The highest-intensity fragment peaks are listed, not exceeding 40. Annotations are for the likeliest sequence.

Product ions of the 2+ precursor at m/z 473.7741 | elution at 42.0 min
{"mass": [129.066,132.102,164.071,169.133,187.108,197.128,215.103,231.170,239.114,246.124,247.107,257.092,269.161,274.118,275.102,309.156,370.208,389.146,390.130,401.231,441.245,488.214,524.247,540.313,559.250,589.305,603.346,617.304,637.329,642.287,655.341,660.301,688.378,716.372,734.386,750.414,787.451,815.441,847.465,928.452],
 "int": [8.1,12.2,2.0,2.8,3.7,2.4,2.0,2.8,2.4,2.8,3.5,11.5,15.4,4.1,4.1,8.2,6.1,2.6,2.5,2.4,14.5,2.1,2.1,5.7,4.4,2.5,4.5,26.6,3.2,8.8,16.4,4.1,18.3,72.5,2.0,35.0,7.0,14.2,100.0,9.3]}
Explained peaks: {"y1+": 132.102, "y2+": 231.170, "y5+": 603.346, "y6+": 750.414, "y7+": 847.465, "b2+": 197.128, "b6+": 716.372, "b7+": 815.441, "a2+": 169.133, "a6+": 688.378, "a7+": 787.451, "int. PFR": 401.231, "int. PFRSE": 617.304}
Rank 1: VPFRSEVL, 0.99
Mods: none | Chemical formula: C44H71N11O12 | Calculated monoisotopic mass: 945.5284 Da | Precursor error: +5.6 ppm | Explained intensity: 66% | From protein: Lymphocyte cytosolic protein 2 (LCP2, Q13094) | Position in protein: 6-13 | Organism: Homo sapiens | Neutral mass: 945.534 Da

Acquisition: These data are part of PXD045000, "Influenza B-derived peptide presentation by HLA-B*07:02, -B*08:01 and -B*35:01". Sample: Homo sapiens. Sample details: strain: C1R.B*35:01; material: B-lymphoblastoid cells; genotype: transfected with HLA-B*35:01; treatment: uninfected; extract: HLA class I peptides immunopurified with W6/32 antibody; fraction: pool 9. Digestion: none; peptides measured without protease treatment. Run on Q Exactive.